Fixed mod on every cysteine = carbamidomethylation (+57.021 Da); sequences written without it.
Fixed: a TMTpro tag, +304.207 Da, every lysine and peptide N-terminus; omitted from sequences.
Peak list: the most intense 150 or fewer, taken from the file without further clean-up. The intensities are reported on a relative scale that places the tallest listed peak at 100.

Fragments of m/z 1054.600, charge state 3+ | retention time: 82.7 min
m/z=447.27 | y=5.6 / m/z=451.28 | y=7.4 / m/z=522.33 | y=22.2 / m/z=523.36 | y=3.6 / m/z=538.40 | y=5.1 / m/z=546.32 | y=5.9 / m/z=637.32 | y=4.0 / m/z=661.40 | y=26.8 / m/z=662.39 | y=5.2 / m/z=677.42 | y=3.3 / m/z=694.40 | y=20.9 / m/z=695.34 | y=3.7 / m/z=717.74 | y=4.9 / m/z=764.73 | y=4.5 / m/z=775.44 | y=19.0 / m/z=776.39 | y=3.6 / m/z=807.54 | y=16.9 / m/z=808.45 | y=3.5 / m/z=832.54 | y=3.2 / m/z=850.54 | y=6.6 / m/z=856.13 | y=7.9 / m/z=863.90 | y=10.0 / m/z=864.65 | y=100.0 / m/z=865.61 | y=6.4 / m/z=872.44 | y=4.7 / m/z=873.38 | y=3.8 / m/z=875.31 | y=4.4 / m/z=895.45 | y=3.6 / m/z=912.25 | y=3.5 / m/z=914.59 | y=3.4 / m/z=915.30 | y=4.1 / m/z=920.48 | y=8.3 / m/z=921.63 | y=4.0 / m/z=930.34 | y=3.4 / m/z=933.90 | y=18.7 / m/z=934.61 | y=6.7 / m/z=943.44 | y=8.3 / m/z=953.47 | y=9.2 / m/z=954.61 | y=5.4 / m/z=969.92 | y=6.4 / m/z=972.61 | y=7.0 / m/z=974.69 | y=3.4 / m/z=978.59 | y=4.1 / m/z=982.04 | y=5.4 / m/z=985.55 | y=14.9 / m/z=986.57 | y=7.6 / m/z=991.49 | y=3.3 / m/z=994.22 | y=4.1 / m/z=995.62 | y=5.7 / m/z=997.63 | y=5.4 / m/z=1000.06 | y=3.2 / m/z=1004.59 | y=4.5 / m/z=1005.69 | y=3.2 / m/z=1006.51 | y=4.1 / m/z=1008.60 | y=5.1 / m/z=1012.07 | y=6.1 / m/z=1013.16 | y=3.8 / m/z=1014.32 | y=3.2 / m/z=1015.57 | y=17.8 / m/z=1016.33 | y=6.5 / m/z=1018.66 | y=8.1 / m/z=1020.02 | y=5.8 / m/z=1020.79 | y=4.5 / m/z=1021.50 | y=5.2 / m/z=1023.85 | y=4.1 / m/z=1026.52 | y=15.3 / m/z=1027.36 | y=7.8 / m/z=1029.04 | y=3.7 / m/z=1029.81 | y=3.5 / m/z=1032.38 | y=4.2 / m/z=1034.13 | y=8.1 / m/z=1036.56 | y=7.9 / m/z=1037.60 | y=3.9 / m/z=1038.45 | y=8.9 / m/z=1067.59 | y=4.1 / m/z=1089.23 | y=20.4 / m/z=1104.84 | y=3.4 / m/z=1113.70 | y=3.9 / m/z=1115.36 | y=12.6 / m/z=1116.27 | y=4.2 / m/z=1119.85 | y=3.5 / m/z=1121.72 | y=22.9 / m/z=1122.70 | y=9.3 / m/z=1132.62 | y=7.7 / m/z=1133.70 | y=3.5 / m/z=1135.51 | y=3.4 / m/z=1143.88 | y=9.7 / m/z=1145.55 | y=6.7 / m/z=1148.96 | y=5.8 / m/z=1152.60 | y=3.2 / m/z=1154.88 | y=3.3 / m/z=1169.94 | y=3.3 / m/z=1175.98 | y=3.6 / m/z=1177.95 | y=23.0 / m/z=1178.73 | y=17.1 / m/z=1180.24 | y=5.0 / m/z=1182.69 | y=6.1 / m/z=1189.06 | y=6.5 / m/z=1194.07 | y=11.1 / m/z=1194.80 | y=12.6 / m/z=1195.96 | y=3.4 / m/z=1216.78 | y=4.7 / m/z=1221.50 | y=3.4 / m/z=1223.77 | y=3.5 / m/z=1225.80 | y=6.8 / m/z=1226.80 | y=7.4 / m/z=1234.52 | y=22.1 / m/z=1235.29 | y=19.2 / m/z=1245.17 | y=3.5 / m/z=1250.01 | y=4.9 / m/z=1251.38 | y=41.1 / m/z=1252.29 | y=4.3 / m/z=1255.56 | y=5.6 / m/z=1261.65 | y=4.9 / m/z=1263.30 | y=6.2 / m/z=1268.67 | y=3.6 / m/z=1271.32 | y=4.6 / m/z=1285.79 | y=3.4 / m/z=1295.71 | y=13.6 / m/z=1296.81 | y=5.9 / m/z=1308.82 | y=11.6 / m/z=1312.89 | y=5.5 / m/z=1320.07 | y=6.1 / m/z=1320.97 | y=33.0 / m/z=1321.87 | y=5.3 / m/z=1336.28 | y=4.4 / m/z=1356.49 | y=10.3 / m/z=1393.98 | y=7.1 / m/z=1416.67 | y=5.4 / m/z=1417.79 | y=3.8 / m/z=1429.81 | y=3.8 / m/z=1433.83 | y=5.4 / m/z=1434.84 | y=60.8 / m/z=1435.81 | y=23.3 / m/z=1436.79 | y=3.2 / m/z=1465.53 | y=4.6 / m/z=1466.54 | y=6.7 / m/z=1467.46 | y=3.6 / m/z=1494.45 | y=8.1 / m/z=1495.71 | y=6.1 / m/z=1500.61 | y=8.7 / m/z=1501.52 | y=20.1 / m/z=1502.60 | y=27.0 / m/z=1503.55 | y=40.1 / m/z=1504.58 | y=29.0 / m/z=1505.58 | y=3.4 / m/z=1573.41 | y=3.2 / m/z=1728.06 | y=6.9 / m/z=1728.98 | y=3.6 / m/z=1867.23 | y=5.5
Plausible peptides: {"AAVDNPIFYKPNTAMLLGDAK": 0.99}
PTMs: only the fixed ones | Elemental formula: C126[13C]21H236N28[15N]6O39S | Share of listed intensity explained: 47% | Bond coverage: 17 of 20 | Organism: Homo sapiens | Peptide ends: one end was not made by the enzyme
Marked peaks:
447.27	b2
451.28	y1
522.33	y2
523.36	y2 iso1
546.32	b3
637.32	y3
661.40	b4
662.39	b4 iso1
694.40	y4
695.34	y4 iso1
775.44	b5
776.39	b5 iso1
807.54	y5
808.45	y5 iso1
864.65	b10^2
872.44	b6
920.48	y6
921.63	y6 iso1
933.90	y12^2
985.55	b7
986.57	b7 iso1
1015.57	y13^2
1089.23	y14^2
1121.72	b15^2
1122.70	y8
1132.62	b8
1133.70	b8 iso1
1194.07	y16^2
1223.77	y9
1234.52	b17^2
1251.38	y17^2
1295.71	b9
1296.81	b9 iso1
1308.82	y18^2
1320.97	b19^2
1356.49	b20^2
1434.84	y11
1435.81	y11 iso1
1728.06	b10
1728.98	b10 iso1

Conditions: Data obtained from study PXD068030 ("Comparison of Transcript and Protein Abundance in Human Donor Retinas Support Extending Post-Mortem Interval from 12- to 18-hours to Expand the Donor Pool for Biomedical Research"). The analysed material came from Homo sapiens. Sample details: material: retina (macular punch inferior to fovea); mixed in multiplex: post-mortem interval 12 h and 18 h, 7 donors; fraction: high pH fraction 34% acetonitrile. The sample was digested using trypsin. Instrument and fragmentation method: Orbitrap Eclipse, CID. Fragment m/z values are accurate only to about 0.5.